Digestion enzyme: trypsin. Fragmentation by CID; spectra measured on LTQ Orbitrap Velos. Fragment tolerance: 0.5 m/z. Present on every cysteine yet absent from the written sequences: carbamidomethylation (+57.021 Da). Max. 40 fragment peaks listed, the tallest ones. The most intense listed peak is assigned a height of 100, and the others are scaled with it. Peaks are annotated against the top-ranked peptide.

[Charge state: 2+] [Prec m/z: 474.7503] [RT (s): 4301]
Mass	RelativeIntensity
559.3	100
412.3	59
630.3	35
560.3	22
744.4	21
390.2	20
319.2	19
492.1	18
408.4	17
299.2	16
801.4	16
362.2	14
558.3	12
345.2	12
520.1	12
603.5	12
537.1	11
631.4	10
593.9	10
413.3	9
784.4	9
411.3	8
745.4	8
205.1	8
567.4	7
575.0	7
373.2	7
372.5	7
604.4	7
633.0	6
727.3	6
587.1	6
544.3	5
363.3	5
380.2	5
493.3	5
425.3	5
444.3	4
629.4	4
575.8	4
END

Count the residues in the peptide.
It contains 8 residues.

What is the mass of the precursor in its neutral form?
The expression (m/z − 1.00728) × 2 evaluates to 947.486 Da.

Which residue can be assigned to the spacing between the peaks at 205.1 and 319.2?
The spacing comes out at 114.1. That corresponds to asparagine (N), residue mass 114.0.

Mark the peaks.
{"y2 +NR(+10)": 299.2, "y3 +L": 412.3, "y4 +F": 559.3, "y5 +A": 630.3, "y6 +N": 744.4, "y7 +G": 801.4, "b2 +FG": 205.1, "b3 +N": 319.2, "b4 +A": 390.2, "y6-NH3": 727.3, "y7-NH3": 784.4, "b5-NH3": 520.1, "a4": 362.2, "y3 13C": 413.3, "y4 13C": 560.3, "y5 13C": 631.4, "y6 13C": 745.4}

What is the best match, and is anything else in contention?
FGNAFLNR(+10) (high, 99%)

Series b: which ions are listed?
b2, b3 and b4.

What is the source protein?
EH domain-containing protein 3 (EHD3, Q9NZN3), residues 128 to 135 (shared; other genes: 2).